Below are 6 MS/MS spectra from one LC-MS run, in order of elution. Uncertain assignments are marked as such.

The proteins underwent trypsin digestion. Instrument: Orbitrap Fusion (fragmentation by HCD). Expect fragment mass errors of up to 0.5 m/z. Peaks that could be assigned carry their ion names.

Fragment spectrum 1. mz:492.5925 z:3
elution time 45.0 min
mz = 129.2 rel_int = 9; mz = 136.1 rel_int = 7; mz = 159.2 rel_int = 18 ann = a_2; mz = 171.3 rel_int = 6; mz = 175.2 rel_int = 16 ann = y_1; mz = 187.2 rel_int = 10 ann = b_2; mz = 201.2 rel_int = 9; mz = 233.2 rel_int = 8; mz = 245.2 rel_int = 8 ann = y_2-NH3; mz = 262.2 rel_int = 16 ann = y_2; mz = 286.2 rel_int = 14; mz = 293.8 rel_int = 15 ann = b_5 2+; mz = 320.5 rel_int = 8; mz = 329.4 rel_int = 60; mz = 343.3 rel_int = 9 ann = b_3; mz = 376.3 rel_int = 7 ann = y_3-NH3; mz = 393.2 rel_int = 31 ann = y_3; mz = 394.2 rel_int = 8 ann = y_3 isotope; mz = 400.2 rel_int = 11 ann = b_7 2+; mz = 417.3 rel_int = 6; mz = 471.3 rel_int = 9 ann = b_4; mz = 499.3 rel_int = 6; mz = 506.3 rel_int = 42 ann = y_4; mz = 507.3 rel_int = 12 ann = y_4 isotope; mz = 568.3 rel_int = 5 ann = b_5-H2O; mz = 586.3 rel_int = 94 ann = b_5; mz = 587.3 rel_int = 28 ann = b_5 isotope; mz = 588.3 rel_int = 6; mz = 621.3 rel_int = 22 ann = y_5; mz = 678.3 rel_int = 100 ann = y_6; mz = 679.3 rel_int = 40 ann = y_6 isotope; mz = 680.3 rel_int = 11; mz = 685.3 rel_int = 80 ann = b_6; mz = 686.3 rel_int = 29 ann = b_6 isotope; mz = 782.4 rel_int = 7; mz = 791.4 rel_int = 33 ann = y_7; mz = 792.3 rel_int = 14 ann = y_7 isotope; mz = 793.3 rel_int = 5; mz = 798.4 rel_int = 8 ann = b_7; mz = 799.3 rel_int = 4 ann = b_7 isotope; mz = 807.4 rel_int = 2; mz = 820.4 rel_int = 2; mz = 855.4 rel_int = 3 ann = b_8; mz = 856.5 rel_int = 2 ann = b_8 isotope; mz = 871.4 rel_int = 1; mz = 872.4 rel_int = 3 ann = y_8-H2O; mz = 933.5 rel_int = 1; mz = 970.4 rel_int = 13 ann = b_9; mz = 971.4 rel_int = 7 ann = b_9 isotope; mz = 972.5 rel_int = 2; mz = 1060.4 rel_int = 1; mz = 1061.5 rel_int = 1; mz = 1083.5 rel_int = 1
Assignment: SVRQDVLGDLMSR 99%
Precursor mass error: -0.4 ppm; Matched intensity: 80%; Neutral mass: 1474.756 Da

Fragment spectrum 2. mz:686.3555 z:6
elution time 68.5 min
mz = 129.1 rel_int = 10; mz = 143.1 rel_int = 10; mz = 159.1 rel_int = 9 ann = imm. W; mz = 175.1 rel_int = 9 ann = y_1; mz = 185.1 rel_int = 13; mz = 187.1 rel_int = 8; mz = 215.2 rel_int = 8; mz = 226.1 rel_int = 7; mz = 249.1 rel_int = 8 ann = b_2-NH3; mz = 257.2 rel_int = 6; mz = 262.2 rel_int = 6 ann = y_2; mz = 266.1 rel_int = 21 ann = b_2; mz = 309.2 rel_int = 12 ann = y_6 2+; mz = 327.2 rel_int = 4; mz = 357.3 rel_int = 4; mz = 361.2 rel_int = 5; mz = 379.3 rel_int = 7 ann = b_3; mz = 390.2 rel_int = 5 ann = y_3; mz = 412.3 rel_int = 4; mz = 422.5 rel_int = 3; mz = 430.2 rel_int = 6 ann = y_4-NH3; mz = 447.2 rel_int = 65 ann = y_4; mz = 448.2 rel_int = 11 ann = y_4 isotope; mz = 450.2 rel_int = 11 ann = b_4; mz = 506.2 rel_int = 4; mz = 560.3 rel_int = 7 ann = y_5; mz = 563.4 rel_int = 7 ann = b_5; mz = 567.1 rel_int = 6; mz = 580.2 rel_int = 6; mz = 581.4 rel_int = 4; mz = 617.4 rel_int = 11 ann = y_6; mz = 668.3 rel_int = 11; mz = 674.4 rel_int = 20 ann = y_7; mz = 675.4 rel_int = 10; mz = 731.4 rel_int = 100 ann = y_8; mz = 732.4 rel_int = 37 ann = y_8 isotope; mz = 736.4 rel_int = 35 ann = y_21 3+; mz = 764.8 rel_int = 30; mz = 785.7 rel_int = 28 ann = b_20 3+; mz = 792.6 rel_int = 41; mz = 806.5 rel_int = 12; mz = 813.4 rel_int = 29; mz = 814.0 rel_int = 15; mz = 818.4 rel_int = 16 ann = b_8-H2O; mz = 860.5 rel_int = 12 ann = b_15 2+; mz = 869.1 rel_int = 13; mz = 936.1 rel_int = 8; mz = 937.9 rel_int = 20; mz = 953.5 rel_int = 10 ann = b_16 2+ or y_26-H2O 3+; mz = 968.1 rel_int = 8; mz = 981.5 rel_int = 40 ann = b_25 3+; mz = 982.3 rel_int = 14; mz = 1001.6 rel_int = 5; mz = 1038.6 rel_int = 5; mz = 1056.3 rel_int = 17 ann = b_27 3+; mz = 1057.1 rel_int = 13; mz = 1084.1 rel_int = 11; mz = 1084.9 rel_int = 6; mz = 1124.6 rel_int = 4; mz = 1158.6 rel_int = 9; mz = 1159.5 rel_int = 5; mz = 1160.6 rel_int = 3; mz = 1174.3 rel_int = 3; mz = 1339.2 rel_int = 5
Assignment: HQLALTGDEDRLQLEWHQALLRGEMPQTIGGGIGQSR picked at isotope +2 95%
Matched intensity: 57%; Neutral mass: 4112.089 Da (M+2 peak)

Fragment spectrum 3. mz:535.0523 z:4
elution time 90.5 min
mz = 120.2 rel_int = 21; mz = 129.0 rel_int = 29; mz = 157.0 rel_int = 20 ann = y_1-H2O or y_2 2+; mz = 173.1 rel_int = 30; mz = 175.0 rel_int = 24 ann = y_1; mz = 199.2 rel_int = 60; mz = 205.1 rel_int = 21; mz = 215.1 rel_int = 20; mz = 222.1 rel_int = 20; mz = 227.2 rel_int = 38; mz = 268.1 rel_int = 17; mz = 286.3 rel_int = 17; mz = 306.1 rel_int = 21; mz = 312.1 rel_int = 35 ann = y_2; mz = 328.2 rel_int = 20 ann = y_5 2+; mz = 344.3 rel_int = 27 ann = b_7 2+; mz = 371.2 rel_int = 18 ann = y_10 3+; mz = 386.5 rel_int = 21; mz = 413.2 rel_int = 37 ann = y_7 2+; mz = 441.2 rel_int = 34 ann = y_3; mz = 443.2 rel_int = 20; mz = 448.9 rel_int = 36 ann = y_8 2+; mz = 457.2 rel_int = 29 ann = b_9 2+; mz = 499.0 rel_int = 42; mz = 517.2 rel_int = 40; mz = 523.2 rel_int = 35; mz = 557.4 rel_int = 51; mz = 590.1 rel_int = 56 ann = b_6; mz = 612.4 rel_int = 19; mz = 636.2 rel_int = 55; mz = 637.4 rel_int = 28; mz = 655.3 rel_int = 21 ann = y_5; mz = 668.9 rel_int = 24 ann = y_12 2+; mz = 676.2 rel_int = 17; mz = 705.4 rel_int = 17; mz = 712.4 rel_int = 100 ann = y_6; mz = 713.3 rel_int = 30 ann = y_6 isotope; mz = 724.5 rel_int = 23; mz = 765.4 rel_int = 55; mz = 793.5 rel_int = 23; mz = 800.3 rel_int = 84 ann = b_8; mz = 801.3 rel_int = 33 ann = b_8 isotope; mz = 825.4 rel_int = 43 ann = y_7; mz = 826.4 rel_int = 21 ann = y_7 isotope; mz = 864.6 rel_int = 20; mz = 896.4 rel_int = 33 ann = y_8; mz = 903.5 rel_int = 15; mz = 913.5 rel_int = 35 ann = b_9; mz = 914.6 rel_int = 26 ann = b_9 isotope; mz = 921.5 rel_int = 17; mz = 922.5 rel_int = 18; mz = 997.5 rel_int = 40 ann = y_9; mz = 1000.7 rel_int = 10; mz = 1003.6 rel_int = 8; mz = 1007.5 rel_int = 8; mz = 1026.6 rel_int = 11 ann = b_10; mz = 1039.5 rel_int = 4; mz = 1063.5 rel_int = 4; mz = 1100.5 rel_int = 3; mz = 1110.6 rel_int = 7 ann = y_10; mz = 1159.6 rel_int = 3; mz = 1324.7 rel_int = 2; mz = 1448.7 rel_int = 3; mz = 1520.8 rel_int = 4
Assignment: SAN[Deamidated]KGMPILLLTALGTIEHR picked at isotope +1 90%
Matched intensity: 50%; Neutral mass: 2136.180 Da (M+1 peak)

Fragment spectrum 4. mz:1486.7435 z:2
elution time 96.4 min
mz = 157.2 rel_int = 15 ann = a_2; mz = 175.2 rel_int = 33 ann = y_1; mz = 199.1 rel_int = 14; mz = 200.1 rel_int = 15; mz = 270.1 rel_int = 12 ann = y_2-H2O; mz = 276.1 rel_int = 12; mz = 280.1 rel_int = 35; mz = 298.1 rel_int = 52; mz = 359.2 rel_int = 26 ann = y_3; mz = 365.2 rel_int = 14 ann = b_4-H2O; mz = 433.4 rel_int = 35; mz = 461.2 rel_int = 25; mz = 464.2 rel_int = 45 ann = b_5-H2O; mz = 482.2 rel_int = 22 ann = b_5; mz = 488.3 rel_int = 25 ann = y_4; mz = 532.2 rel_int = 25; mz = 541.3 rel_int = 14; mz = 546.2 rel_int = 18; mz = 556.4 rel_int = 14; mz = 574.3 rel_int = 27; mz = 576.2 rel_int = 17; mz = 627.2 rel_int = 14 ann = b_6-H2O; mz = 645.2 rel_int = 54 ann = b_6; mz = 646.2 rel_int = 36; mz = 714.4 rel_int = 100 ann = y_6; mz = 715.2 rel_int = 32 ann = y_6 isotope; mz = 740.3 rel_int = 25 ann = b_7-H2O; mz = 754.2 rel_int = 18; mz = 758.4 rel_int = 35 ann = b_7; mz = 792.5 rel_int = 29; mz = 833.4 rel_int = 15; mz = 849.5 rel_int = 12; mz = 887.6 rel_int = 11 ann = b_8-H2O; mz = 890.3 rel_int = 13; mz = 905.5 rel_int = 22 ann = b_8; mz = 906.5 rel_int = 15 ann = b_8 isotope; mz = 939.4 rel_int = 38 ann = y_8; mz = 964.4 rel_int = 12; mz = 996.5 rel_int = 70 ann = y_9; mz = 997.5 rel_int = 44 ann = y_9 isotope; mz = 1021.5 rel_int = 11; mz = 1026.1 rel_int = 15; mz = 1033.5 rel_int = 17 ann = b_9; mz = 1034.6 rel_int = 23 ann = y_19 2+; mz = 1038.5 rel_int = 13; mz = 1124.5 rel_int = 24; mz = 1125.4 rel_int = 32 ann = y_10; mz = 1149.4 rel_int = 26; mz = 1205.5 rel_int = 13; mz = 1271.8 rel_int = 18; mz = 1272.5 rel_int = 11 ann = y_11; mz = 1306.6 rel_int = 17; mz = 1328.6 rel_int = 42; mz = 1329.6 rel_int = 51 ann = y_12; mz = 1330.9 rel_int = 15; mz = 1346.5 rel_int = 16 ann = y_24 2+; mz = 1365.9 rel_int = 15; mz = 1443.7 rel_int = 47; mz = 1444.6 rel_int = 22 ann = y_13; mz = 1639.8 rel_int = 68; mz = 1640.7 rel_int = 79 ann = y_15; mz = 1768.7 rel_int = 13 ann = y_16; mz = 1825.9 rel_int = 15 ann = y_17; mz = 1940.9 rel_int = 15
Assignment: AIPTVYLFQNGQPVDGFQ[Deamidated]GPQPEEAIR 35% / AIPTVYLFQN[Deamidated]GQPVDGFQGPQPEEAIR 35% / AIPTVYLFQNGQ[Deamidated]PVDGFQGPQPEEAIR 20%
Too few site-determining ions to place the modification firmly.
Neutral mass: 2971.472 Da

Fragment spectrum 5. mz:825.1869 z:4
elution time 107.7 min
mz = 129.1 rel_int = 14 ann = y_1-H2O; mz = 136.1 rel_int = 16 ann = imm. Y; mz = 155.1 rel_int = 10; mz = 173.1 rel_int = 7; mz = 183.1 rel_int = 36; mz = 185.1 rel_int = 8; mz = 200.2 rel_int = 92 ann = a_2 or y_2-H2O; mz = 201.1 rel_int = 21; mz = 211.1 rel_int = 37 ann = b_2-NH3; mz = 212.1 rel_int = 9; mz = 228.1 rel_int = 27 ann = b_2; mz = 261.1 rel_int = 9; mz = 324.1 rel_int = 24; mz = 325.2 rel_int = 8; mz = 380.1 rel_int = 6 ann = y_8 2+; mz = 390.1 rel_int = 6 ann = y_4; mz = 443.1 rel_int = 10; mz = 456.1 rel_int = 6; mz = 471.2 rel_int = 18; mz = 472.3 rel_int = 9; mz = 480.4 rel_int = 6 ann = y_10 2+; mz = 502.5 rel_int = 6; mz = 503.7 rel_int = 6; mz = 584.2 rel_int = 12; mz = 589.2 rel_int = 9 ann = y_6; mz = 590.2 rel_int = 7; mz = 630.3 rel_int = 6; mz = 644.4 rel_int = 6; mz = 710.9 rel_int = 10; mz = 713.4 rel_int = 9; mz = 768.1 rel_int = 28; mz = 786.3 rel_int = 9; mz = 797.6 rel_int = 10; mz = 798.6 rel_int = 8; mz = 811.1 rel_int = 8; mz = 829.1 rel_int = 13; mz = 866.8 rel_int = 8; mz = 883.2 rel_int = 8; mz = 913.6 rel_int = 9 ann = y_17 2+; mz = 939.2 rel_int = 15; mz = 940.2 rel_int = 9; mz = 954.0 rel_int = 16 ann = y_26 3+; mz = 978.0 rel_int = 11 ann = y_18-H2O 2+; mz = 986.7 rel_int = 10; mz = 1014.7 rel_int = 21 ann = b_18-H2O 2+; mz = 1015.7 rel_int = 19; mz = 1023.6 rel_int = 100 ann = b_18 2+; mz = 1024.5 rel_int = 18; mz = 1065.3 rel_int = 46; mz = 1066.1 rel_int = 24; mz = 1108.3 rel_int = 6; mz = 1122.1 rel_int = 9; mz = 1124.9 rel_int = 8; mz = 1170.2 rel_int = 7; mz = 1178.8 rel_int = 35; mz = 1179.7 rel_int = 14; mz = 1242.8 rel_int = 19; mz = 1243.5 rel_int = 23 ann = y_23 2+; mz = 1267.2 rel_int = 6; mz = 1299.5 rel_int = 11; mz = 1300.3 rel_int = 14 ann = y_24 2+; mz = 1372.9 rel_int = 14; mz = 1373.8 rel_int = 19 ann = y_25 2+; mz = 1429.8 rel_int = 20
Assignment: NIPLLFLQNITGFM[Oxidation]VGRDYEAEGIAKDGAK picked at isotope +1 90%
Matched intensity: 41%; Neutral mass: 3296.718 Da (M+1 peak)

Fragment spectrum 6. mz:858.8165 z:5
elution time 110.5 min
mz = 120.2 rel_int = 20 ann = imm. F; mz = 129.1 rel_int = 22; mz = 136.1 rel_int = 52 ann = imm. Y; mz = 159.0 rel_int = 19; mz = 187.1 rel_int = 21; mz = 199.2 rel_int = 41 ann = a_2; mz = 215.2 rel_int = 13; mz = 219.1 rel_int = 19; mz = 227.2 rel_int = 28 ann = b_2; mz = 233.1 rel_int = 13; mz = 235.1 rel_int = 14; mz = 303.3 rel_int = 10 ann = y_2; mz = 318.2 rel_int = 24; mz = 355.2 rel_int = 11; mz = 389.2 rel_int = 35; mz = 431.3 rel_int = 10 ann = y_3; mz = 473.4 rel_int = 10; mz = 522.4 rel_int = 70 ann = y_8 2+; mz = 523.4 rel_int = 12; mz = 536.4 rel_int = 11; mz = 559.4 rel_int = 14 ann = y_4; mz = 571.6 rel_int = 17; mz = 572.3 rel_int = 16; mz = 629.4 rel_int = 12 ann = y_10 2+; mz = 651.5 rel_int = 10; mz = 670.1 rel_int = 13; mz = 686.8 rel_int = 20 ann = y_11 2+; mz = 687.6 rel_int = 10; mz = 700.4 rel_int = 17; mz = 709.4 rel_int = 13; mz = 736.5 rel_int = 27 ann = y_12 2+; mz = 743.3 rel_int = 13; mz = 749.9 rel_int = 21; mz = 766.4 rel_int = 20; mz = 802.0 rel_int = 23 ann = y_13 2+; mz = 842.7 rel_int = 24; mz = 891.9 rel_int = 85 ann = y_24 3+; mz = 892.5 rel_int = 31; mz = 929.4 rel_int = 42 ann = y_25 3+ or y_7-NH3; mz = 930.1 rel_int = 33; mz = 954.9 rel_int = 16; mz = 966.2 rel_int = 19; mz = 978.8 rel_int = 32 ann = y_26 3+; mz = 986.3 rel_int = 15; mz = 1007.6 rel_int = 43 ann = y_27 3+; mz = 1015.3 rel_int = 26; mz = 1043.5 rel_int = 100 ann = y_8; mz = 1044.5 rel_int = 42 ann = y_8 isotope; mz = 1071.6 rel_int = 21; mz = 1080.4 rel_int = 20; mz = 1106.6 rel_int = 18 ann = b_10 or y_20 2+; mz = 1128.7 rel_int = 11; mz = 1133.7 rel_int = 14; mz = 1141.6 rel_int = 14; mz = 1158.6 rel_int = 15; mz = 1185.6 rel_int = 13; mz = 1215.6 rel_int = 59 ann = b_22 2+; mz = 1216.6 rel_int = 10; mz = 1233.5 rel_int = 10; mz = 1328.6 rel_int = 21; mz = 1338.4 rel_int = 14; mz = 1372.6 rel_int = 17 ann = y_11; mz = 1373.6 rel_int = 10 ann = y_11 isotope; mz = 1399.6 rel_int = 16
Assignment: LIADVNFDMSYSFIFSARPGTPAADMVDDVPEEEKKQR picked at isotope +1 75% / LIADVN[Deamidated]FDMSYSFIFSARPGTPAADMVDDVPEEEKKQR 15%
The extra dalton could be deamidation or an isotope peak.
Neutral mass: 4289.046 Da (M+1 peak)